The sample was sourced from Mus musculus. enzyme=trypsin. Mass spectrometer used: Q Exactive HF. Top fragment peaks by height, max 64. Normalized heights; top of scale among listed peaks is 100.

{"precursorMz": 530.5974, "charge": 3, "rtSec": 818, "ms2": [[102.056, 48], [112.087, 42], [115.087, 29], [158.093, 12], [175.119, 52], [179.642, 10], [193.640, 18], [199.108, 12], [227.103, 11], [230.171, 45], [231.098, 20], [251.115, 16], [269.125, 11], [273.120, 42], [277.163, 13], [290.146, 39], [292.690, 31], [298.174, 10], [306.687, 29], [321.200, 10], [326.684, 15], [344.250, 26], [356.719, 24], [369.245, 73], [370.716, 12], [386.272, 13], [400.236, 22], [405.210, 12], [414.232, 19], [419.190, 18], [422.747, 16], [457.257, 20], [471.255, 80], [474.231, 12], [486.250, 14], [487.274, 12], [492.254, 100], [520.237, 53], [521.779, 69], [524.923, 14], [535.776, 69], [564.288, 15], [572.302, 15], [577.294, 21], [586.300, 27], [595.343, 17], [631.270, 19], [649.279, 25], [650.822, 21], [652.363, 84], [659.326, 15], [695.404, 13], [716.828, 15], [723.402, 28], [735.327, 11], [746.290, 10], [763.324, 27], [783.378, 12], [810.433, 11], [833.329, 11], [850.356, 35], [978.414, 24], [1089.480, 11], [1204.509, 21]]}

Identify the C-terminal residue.
Aspartate [D].

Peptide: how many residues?
12 amino acid residues.

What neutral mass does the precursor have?
Applying (m/z − 1.00728) × 3 yields 1588.770 Da.

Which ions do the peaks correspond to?
102.056 -> imm(E), 112.087 -> imm(R-NH3), 193.640 -> b1^2+, 199.108 -> internal PE-CO, 227.103 -> internal PE, 230.171 -> tag ion, 231.098 -> internal ET, 273.120 -> y2-NH3, 290.146 -> y2, 298.174 -> b3-NH3^2+, 306.687 -> b3^2+, 326.684 -> b4-NH3^2+, 370.716 -> b5^2+, 386.272 -> b1, 414.232 -> b6^2+, 419.190 -> y3, 471.255 -> b7^2+, 520.237 -> y4, 524.923 -> precursor-NH3^3+, 535.776 -> b8^2+, 577.294 -> b9-H2O^2+, 586.300 -> b9^2+, 595.343 -> b3-NH3, 631.270 -> y5-H2O, 649.279 -> y5, 650.822 -> b10^2+, 652.363 -> b4-NH3, 723.402 -> b5-NH3, 746.290 -> y6-NH3, 763.324 -> y6, 810.433 -> b6-NH3, 833.329 -> y7-NH3, 850.356 -> y7, 978.414 -> y9, 1204.509 -> y11

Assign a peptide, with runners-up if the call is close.
(tmt)-RPEGASNETERD (99%)

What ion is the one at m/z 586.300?
mz=586.300; ion=b9^2+; description=the first 9 residues (RPEGASNET), charge 2+